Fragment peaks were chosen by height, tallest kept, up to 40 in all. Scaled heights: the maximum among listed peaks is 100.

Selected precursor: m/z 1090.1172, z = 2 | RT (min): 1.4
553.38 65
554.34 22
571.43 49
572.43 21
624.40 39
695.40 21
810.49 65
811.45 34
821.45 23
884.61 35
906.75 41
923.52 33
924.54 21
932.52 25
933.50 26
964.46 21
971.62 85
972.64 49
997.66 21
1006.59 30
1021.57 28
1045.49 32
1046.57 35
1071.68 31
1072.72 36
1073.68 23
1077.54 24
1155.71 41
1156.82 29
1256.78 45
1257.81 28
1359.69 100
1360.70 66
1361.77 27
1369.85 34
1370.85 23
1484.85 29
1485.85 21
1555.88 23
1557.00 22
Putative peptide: (+26)-LLDNAAADLTAISGQKPLITK, 85% / none of these, 15%
PTMs: an acetaldehyde adduct on the N-terminus; Theoretical neutral mass: 2178.2260 Da; Precursor mass error: -2.8 ppm; Explained intensity: 65%; Cleavages seen: 11 of 20; Residues whose order the peaks leave open: L1-L2, N4-A5, A11-I12, G14-K16, P17-K21
Fragment annotation:
553.38 65 b5
554.34 22 none
571.43 49 y5
572.43 21 y5 13C
624.40 39 b6
695.40 21 b7
810.49 65 b8
811.45 34 b8 13C
821.45 23 none
884.61 35 y8
906.75 41 y18++
923.52 33 b9
924.54 21 b9 13C
932.52 25 none
933.50 26 none
964.46 21 y19++
971.62 85 y9
972.64 49 y9 13C
997.66 21 none
1006.59 30 b10-H2O
1021.57 28 none
1045.49 32 none
1046.57 35 none
1071.68 31 none
1072.72 36 none
1073.68 23 none
1077.54 24 b11-H2O
1155.71 41 y11
1156.82 29 y11 13C
1256.78 45 y12
1257.81 28 y12 13C
1359.69 100 none
1360.70 66 none
1361.77 27 none
1369.85 34 y13
1370.85 23 y13 13C
1484.85 29 y14
1485.85 21 y14 13C
1555.88 23 y15
1557.00 22 y15 13C

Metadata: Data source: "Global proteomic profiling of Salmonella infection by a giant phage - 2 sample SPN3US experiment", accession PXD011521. The proteins were cleaved with trypsin. MS/MS acquired on LTQ Orbitrap Velos. MS2 resolution: low (0.5 m/z tolerance).